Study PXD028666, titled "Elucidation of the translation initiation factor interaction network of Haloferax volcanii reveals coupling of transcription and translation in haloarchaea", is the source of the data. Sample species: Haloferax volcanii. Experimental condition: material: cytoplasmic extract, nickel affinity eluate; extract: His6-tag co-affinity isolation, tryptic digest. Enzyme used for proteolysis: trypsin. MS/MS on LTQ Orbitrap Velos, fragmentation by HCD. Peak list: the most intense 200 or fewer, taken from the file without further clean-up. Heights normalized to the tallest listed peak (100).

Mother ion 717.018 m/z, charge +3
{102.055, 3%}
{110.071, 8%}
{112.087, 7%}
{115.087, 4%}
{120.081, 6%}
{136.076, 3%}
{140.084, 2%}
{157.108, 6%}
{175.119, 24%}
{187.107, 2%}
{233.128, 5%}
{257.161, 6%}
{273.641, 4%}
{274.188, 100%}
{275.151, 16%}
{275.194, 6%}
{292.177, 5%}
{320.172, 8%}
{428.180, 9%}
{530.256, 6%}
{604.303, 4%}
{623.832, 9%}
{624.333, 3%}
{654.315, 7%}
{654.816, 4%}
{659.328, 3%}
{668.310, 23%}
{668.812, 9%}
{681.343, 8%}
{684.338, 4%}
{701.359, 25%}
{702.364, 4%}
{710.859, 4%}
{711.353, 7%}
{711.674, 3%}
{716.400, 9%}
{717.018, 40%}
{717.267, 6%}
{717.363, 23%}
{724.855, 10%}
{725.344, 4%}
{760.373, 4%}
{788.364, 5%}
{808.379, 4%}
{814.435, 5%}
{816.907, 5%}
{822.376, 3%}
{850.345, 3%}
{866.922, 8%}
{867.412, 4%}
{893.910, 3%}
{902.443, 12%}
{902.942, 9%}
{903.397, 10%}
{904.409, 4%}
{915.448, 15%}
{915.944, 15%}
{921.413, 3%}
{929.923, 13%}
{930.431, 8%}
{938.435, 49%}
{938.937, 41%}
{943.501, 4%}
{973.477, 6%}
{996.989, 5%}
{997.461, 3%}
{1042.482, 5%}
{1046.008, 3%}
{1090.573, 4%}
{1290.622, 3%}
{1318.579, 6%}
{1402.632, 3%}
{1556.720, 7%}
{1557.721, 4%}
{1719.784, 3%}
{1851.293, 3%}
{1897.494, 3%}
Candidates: {"RYPGGQEDRFEIPSQDVR": "99%"}
Modifications: none
Formula: C92H141N29O31
Theoretical neutral mass: 2148.0348 Da
Bonds covered: 14 of 17
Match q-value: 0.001
Labelled peaks: 102.055: imm E | 112.087: imm R-NH3 | 120.081: imm F | 136.076: imm Y | 157.108: y1-H2O | 175.119: y1 | 257.161: y2-NH3 | 274.188: y2 | 275.194: y2 isotope | 292.177: a2 | 320.172: b2 | 428.180: internal PSQD | 530.256: b9++ | 604.303: y5 | 623.832: y10++ | 624.333: y10++ isotope | 659.328: b6 | 668.310: b11++ | 668.812: b11++ isotope | 681.343: y11++ | 684.338: y6-NH3 | 701.359: y6 | 702.364: y6 isotope | 711.353: p-NH3+++ | 717.018: p+++ | 724.855: b12++ | 760.373: a7 | 788.364: b7 | 808.379: b14-NH3++ | 814.435: y7 | 816.907: b14++ | 866.922: y15++ | 903.397: b8 | 915.448: y16++ | 915.944: y16++ isotope | 929.923: b16-NH3++ | 930.431: b16-NH3++ isotope | 938.435: b16++ | 938.937: b16++ isotope | 943.501: y8 | 996.989: y17++ | 1042.482: b9-NH3 | 1090.573: y9 | 1318.579: b11-NH3